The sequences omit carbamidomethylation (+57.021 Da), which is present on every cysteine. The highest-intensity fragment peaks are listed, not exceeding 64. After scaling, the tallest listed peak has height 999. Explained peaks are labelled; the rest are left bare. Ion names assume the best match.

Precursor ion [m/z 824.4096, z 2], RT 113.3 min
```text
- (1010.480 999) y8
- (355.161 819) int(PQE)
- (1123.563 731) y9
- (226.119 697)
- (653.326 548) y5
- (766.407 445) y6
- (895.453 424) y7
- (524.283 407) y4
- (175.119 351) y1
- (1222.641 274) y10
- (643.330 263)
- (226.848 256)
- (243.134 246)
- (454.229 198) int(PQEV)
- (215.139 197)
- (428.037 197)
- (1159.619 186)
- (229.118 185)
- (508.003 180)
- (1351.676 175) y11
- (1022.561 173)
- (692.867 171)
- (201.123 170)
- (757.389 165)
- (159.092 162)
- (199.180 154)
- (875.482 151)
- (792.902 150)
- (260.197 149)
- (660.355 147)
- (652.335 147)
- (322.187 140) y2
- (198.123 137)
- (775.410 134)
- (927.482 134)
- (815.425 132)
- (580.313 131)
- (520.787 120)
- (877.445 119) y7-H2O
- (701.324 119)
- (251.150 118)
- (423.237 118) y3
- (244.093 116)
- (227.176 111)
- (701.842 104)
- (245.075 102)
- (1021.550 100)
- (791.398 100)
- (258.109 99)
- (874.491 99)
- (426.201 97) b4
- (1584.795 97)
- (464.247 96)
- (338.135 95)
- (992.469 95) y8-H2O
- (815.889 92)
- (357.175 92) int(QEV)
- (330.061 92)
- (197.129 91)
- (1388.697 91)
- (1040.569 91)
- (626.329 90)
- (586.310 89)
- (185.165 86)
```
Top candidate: APQEVIDELETTFR
Probability: 0.90
Mods: none
Share of listed intensity explained: 46%
Bond coverage: 11 of 13
From protein: Small ribosomal subunit protein bS6 (rpsF, P0A4D1)
Position in protein: 66-79
Species: Escherichia coli
Specificity: one end was not made by the enzyme

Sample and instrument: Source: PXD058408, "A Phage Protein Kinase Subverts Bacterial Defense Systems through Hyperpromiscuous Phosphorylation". Taxon: Escherichia coli. Cleaved with trypsin. Frag. method: HCD.